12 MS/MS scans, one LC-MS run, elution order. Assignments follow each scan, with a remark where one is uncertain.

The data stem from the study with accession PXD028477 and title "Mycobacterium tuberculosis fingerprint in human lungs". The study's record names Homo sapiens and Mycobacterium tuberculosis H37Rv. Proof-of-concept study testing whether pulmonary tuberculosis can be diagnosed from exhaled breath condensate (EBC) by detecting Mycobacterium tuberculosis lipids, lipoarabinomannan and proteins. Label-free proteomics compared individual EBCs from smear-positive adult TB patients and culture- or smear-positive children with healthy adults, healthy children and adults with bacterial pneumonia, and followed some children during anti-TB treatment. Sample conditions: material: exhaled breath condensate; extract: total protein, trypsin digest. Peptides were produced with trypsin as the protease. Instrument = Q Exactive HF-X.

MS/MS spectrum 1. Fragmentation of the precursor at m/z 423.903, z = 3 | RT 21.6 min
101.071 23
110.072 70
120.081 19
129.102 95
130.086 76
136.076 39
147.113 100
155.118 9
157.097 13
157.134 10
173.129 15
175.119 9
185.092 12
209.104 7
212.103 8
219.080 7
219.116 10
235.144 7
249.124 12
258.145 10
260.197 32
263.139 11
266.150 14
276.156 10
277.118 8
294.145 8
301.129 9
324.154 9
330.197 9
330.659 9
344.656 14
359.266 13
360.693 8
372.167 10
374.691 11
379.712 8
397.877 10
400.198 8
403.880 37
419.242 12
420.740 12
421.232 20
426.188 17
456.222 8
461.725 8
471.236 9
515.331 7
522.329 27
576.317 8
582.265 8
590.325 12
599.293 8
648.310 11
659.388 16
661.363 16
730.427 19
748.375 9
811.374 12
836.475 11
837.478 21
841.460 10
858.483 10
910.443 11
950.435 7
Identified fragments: 101.071 [imm. Q], 110.072 [imm. H], 129.102 [y(1)-H2O], 130.086 [y(1)-NH3], 136.076 [imm. Y], 147.113 [y(1)], 209.104 [internal AH], 212.103 [b(2)], 235.144 [internal YV-CO], 260.197 [y(2)], 263.139 [internal YV], 301.129 [internal HY], 330.197 [y(5)²⁺], 359.266 [y(3)], 372.167 [internal AHY], 374.691 [b(7)²⁺], 400.198 [internal HYV], 421.232 [y(7)-NH3²⁺], 456.222 [b(8)²⁺], 471.236 [internal AHYV], 522.329 [y(4)], 659.388 [y(5)], 730.427 [y(6)], 748.375 [b(7)], 841.460 [y(7)-NH3], 858.483 [y(7)]
Peptide: T[Dehydrated]QTVQAHYVLK - 0.70 or TQT[Dehydrated]VQAHYVLK - 0.15
The peaks do not settle the modification site.

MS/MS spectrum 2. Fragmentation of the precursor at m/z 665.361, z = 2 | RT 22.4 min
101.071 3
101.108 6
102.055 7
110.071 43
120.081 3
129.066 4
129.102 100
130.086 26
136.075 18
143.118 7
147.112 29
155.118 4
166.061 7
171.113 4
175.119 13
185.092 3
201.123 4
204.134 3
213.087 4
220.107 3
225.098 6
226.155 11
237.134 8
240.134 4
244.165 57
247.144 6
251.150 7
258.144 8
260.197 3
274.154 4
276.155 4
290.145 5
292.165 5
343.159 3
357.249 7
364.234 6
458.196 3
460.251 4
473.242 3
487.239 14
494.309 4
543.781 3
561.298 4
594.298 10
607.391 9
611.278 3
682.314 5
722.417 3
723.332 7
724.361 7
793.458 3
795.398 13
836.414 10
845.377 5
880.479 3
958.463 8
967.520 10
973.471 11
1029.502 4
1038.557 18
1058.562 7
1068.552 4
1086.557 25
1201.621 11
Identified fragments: 101.108 [a(1)], 110.071 [imm. H], 129.102 [y(1)-H2O], 130.086 [y(1)-NH3], 136.075 [imm. Y], 147.112 [y(1)], 226.155 [y(2)-H2O], 244.165 [y(2)], 251.150 [internal LH], 274.154 [b(2)-H2O], 292.165 [b(2)], 357.249 [y(3)], 364.234 [internal LHL], 487.239 [b(9)²⁺], 494.309 [y(4)], 543.781 [b(10)²⁺], 607.391 [y(5)], 722.417 [y(6)], 723.332 [b(7)], 793.458 [y(7)], 836.414 [b(8)], 880.479 [y(8)], 967.520 [y(9)], 973.471 [b(9)], 1038.557 [y(10)], 1058.562 [a(10)], 1068.552 [b(10)-H2O], 1086.557 [b(10)], 1201.621 [y(11)]
Peptide: KYASSAN[Deamidated]LHLPK - 0.99
Mods: deamidation on N7
Share of listed intensity explained: 71%
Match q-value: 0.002

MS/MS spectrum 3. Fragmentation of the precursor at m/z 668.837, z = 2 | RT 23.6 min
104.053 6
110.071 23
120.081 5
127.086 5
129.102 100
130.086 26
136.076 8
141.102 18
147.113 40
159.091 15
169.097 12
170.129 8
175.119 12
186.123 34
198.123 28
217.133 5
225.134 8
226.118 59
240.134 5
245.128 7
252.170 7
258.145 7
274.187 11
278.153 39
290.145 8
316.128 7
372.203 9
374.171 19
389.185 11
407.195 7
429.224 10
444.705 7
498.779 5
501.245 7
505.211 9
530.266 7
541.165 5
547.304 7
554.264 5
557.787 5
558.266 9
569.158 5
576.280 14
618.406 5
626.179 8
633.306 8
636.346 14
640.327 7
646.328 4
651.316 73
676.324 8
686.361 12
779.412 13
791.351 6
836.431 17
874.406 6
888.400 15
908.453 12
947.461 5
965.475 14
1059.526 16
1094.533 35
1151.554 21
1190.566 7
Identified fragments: 104.053 [imm. M], 120.081 [imm. F], 129.102 [y(1)-H2O], 130.086 [y(1)-NH3], 147.113 [y(1)], 159.091 [imm. W], 169.097 [b(2)-NH3], 186.123 [b(2)], 217.133 [internal PF-CO], 245.128 [internal PF], 278.153 [y(2)], 316.128 [internal WE], 372.203 [b(3)], 374.171 [internal PFE], 389.185 [y(3)-H2O], 407.195 [y(3)], 501.245 [b(4)], 505.211 [internal PFEM], 530.266 [b(8)²⁺], 554.264 [y(4)], 576.280 [y(8)²⁺], 633.306 [y(5)-H2O], 640.327 [y(9)²⁺], 651.316 [y(5)], 686.361 [b(5)], 836.431 [y(6)], 947.461 [y(7)-H2O], 965.475 [y(7)], 1059.526 [b(8)], 1151.554 [y(8)], 1190.566 [b(9)]
Peptide: GKWEK[Carbamidomethyl]PFEMK - 0.65 or GKWE[Carbamidomethyl]KPFEMK - 0.10
The peaks do not settle the modification site.

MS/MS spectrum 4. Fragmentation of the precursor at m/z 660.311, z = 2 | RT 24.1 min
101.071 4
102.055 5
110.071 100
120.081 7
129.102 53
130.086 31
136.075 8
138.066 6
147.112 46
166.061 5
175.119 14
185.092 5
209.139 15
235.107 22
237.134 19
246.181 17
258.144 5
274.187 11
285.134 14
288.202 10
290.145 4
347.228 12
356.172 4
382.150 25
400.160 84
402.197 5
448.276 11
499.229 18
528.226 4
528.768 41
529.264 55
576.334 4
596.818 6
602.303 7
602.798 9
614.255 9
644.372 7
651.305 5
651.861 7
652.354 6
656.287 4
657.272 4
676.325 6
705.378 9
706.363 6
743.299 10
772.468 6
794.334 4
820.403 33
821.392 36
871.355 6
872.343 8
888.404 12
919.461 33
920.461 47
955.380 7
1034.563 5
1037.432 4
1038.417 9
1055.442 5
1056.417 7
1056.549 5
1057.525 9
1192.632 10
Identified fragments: 102.055 [imm. E], 110.071 [imm. H], 120.081 [imm. F], 129.102 [y(1)-H2O], 130.086 [y(1)-NH3], 147.112 [y(1)], 209.139 [internal HV-CO], 235.107 [a(2)], 237.134 [internal HV], 246.181 [y(2)], 285.134 [internal FH], 347.228 [y(3)], 382.150 [b(3)-H2O], 400.160 [b(3)], 402.197 [y(7)-H2O²⁺], 448.276 [y(4)], 499.229 [b(4)], 529.264 [y(9)²⁺], 602.798 [y(10)²⁺], 614.255 [b(5)], 651.305 [parent-H2O²⁺], 706.363 [y(6)], 743.299 [b(6)], 821.392 [y(7)], 872.343 [b(7)], 920.461 [y(8)], 955.380 [b(8)-H2O], 1056.417 [b(9)-H2O], 1057.525 [y(9)]
Peptide: DFHVDEQ[Deamidated]TTVK - 0.60 or DFHVDEQTTVK at M+1 - 0.35
Deamidation and a 13C precursor both add about 1 Da.

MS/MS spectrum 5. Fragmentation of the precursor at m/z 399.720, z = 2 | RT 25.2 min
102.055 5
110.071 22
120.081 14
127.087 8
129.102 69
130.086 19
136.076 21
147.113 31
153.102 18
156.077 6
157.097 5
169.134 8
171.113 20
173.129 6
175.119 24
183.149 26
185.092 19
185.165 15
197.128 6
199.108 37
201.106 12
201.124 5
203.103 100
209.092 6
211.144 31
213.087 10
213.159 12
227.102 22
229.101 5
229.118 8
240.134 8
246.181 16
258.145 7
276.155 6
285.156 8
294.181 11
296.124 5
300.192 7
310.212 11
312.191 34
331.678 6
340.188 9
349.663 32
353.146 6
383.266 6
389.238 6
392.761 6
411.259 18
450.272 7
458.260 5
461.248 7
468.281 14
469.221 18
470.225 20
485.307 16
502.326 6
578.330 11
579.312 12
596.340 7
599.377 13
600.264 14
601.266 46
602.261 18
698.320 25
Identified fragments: 171.113 [a(2)], 185.092 [y(2)-H2O], 199.108 [b(2)], 203.103 [y(2)], 285.156 [internal VGQ], 294.181 [b(3)-H2O], 310.212 [internal PIV], 312.191 [b(3)], 383.266 [a(4)], 411.259 [b(4)], 450.272 [b(5)-H2O], 468.281 [b(5)], 470.225 [y(5)-NH3], 578.330 [b(6)-H2O], 579.312 [b(6)-NH3], 596.340 [b(6)]
Peptide: TPIVGQPS - 0.98
Mods: none
Share of listed intensity explained: 32%
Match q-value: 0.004
Peptide ends: one end was not made by the enzyme

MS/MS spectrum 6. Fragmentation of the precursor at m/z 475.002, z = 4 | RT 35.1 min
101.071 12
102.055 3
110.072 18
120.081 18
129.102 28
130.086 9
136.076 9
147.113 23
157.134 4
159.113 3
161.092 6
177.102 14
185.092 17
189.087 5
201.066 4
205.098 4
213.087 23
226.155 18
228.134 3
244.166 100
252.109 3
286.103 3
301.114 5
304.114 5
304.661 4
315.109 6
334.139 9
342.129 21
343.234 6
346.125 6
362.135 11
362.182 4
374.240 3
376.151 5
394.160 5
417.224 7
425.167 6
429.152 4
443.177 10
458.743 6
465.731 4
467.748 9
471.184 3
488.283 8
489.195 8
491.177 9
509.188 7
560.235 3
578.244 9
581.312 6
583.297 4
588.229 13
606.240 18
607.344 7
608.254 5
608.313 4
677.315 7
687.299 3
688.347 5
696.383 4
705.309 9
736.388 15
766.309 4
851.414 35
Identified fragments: 101.071 [imm. Q], 110.072 [imm. H], 120.081 [imm. F], 177.102 [a(2)], 205.098 [b(2)], 304.661 [y(5)²⁺], 417.224 [b(7)²⁺], 458.743 [b(8)-H2O²⁺], 467.748 [b(8)²⁺], 581.312 [b(10)²⁺], 583.297 [b(5)], 608.313 [y(5)], 696.383 [b(6)]
Peptide: GFQHLLHTLNQPNHQL - 0.85
Mods: none
Share of listed intensity explained: 17%
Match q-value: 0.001
Peptide ends: one end was not made by the enzyme

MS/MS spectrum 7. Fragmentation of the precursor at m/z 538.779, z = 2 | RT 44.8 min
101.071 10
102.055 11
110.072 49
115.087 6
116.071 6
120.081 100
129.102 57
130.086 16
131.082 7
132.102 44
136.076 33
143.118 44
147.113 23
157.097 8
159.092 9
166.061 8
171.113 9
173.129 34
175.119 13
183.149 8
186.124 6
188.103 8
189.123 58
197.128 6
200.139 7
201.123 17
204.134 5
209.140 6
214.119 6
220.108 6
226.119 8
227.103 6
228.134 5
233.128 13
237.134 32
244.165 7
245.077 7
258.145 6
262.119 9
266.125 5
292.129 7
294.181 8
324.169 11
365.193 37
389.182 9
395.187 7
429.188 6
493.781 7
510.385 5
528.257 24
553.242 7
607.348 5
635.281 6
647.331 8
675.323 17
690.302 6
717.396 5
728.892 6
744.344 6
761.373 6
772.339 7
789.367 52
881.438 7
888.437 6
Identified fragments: 101.071 [imm. Q], 110.072 [imm. H], 120.081 [imm. F], 129.102 [internal VG-CO], 132.102 [y(1)], 136.076 [imm. Y], 157.097 [internal VG], 171.113 [y(2)-H2O], 186.124 [internal NV-CO], 189.123 [y(2)], 209.140 [a(2)], 214.119 [internal NV], 237.134 [b(2)], 262.119 [internal FN], 266.125 [internal HQ], 292.129 [internal QY], 365.193 [b(3)], 395.187 [b(6)²⁺], 429.188 [internal HQY], 528.257 [b(4)], 553.242 [internal QYFN], 647.331 [a(5)], 675.323 [b(5)], 761.373 [a(6)], 772.339 [b(6)-NH3], 789.367 [b(6)], 888.437 [b(7)]
Peptide: VHQYFNVGL - 0.99
Mods: none
Share of listed intensity explained: 63%
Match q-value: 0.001
Peptide ends: one end was not made by the enzyme

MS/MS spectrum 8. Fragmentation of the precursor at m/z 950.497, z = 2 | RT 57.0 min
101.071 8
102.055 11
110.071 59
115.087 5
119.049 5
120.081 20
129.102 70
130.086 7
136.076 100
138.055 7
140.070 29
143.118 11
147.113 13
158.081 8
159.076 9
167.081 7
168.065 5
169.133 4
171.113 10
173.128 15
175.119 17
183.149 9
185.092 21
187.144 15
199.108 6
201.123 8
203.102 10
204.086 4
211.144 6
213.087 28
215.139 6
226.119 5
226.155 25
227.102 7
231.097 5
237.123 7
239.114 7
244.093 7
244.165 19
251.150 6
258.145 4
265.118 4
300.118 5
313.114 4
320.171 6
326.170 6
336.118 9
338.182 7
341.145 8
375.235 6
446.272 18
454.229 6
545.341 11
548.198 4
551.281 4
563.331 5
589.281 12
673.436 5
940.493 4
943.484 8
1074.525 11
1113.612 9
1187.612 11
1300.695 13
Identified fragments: 101.071 [imm. Q], 102.055 [imm. E], 143.118 [a(2)], 171.113 [b(2)], 258.145 [a(3)], 943.484 [y(9)], 1074.525 [y(10)], 1113.612 [b(10)], 1187.612 [y(11)], 1300.695 [y(12)]
Peptide: AVDQSVLLMRPEAELSAA - 0.85
Mods: none
Share of listed intensity explained: 12%
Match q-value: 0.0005
Peptide ends: one end was not made by the enzyme

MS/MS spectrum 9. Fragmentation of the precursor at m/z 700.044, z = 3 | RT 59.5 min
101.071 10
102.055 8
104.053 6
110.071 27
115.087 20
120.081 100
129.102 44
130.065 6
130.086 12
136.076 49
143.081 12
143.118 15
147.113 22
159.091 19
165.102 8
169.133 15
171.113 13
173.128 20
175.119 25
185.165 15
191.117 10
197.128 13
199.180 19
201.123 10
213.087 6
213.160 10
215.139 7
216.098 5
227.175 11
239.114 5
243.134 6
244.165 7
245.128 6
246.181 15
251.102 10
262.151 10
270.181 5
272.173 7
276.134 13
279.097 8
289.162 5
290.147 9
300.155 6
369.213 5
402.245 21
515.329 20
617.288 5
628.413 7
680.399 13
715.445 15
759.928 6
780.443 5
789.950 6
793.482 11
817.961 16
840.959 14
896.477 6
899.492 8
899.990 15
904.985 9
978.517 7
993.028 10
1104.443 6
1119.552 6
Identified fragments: 101.071 [imm. Q], 115.087 [a(2)], 120.081 [imm. F], 129.102 [y(1)-H2O], 130.086 [y(1)-NH3], 136.076 [imm. Y], 143.081 [b(2)], 147.113 [y(1)], 159.091 [imm. W], 173.128 [y(3)²⁺], 197.128 [internal LT-H2O], 215.139 [internal LT], 246.181 [y(2)], 262.151 [a(3)], 276.134 [internal FQ], 290.147 [b(3)], 680.399 [y(6)], 793.482 [y(7)], 840.959 [y(14)²⁺], 896.477 [y(15)-NH3²⁺], 904.985 [y(15)²⁺], 978.517 [y(16)²⁺], 1119.552 [b(10)]
Peptide: AAFQYRPPSTWLTAYVVK - 0.99
Mods: none
Share of listed intensity explained: 51%
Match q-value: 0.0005
Peptide ends: one end was not made by the enzyme

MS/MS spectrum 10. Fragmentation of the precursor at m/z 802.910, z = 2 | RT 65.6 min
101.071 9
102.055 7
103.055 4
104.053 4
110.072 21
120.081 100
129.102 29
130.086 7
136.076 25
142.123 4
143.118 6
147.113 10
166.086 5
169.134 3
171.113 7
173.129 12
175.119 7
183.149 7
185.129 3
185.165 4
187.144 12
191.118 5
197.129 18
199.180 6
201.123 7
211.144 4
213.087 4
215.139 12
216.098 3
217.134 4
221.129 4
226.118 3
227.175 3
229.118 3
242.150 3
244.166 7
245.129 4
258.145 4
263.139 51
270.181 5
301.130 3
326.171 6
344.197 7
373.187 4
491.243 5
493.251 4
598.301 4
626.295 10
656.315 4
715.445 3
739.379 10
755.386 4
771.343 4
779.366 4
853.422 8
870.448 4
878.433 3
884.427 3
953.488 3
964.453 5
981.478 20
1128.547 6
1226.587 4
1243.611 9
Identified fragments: 101.071 [imm. Q], 110.072 [imm. H], 120.081 [imm. F], 136.076 [imm. Y], 166.086 [y(1)], 183.149 [internal PL-CO], 187.144 [a(2)], 197.129 [b(2)-H2O], 201.123 [internal LD-CO], 211.144 [internal PL], 215.139 [b(2)], 226.118 [internal QP], 229.118 [internal LD], 245.129 [y(2)-H2O], 263.139 [y(2)], 301.130 [internal YH], 326.171 [internal PLD], 344.197 [b(3)-H2O], 373.187 [y(3)-H2O], 493.251 [internal HLNQ], 626.295 [internal PLDYH], 739.379 [internal PLDYHL], 755.386 [y(6)], 1128.547 [y(9)-H2O], 1226.587 [y(10)-NH3], 1243.611 [y(10)]
Peptide: LTFPLDYHLNQPF - 0.80

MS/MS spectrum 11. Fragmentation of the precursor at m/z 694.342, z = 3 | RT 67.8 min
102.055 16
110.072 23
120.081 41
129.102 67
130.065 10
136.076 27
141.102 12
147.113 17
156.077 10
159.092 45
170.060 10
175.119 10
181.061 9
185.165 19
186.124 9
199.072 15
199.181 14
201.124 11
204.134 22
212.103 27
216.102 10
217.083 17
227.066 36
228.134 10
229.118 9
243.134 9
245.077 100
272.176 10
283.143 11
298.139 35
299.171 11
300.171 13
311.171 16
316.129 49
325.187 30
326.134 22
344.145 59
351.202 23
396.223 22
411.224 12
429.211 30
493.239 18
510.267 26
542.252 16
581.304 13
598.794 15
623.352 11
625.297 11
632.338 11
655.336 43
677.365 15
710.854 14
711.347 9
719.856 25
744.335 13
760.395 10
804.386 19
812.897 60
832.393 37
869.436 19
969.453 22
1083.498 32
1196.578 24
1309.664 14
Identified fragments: 102.055 [a(1)], 110.072 [imm. H], 120.081 [imm. F], 129.102 [y(1)-H2O], 147.113 [y(1)], 159.092 [imm. W], 186.124 [y(2)-H2O], 204.134 [y(2)], 217.083 [a(2)], 227.066 [b(2)-H2O], 228.134 [internal LN], 243.134 [internal EL], 245.077 [b(2)], 272.176 [internal IW-CO], 300.171 [internal IW], 316.129 [internal WE], 326.134 [b(3)-H2O], 344.145 [b(3)], 351.202 [y(3)], 429.211 [internal IWE], 542.252 [y(9)²⁺], 598.794 [y(10)²⁺], 625.297 [b(5)-H2O], 655.336 [y(11)²⁺], 710.854 [y(12)-H2O²⁺], 711.347 [y(12)-NH3²⁺], 719.856 [y(12)²⁺], 744.335 [y(6)-NH3], 804.386 [y(13)-NH3²⁺], 812.897 [y(13)²⁺], 832.393 [y(7)], 869.436 [y(14)²⁺], 969.453 [y(8)], 1083.498 [y(9)], 1196.578 [y(10)], 1309.664 [y(11)]
Peptide: EDVIWELLNHAQEH[Oxidation]FGK - 0.70

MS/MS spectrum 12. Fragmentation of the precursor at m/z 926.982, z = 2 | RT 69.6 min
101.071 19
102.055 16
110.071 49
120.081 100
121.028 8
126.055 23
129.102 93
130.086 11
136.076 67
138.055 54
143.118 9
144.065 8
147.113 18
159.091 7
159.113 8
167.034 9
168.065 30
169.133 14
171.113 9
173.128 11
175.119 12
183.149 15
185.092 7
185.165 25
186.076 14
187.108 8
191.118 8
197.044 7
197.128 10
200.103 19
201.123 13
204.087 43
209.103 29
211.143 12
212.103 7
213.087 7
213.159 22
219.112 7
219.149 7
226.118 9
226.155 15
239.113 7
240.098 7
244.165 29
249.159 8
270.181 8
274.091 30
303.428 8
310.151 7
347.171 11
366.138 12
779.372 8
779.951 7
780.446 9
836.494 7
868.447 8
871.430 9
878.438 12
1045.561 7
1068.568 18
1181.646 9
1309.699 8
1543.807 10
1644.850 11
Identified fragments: 101.071 [imm. Q], 110.071 [imm. H], 120.081 [imm. F], 136.076 [imm. Y], 175.119 [y(1)], 209.103 [b(2)], 310.151 [b(3)], 868.447 [y(8)], 1068.568 [y(10)], 1181.646 [y(11)], 1309.699 [y(12)], 1543.807 [y(14)], 1644.850 [y(15)]
Peptide: AHTSFQISLSVSYIGSR - 0.80